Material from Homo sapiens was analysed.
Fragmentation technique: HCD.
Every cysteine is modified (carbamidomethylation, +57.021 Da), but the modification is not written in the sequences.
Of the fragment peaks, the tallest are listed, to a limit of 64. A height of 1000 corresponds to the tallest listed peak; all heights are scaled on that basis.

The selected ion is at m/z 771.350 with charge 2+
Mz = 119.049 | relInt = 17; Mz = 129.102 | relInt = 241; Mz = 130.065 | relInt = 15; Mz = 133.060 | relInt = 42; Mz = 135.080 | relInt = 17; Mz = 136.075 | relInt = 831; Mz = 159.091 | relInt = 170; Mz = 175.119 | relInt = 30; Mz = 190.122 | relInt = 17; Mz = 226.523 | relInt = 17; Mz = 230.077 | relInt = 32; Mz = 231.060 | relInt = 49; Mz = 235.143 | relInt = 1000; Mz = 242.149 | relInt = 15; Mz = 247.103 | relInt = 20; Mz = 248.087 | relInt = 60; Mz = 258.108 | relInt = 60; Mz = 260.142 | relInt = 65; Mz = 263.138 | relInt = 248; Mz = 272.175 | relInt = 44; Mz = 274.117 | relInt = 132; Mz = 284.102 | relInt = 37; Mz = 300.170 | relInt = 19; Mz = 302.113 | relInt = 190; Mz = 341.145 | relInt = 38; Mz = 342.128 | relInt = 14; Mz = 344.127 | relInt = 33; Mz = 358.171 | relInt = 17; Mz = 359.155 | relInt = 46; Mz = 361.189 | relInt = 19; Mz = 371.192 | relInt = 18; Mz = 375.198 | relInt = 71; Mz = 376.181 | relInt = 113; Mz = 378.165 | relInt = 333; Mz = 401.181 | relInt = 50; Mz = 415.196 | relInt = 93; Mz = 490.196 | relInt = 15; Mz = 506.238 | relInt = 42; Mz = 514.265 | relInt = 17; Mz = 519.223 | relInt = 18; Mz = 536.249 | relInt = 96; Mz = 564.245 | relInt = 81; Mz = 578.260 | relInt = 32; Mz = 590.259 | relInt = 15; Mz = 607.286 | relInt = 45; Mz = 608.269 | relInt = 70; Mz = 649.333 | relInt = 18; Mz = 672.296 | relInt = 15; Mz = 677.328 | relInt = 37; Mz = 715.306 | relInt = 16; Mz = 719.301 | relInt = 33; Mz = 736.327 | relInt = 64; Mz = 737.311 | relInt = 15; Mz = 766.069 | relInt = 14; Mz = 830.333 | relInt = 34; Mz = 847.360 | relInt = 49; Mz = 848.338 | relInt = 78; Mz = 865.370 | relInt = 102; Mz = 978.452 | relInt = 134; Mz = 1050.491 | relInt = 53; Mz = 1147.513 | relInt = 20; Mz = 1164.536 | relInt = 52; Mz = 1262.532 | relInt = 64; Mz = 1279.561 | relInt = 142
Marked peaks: y1 +N (133.060) | y2 +N(deam) (248.087) | y3 +K (376.181) | y5 +TM (608.269) | y6 +E (737.311) | y7 +Q (865.370) | y8 +I (978.452) | y9 +W (1164.536) | y10 +D (1279.561) | b2 +YV (263.138) | b3 +D (378.165) | b4 +W (564.245) | b5 +I (677.328) | y2-H2O (230.077) | y2-NH3 (231.060) | y3-H2O (358.171) | y3-NH3 (359.155) | y4-NH3 (490.196) | y5-H2O (590.259) | y6-H2O (719.301) | y7-H2O (847.360) | y7-NH3 (848.338) | y9-NH3 (1147.513) | y10-NH3 (1262.532) | a2 (235.143) | a4 (536.249) | a5 (649.333) | IQ internal (242.149) | QE internal (258.108) | MK internal (260.142) | WI-CO internal (272.175) | DW-CO internal (274.117) | WI internal (300.170) | DW internal (302.113) | TMK internal (361.189) | IQE internal (371.192) | VDW internal (401.181) | DWI internal (415.196) | VDWI internal (514.265) | imm(Y) (136.075) | imm(W) (159.091)
Leading candidate: YVDWIQETMKN(deam)N - 95%
PTMs: deamidation on N11; Chemical formula: C68H100N16O23S; Monoisotopic mass: 1540.6868 Da; Matched intensity: 84%; Cleavages seen: 9 of 11; Residues whose order the peaks leave open: Y1-V2, T8-M9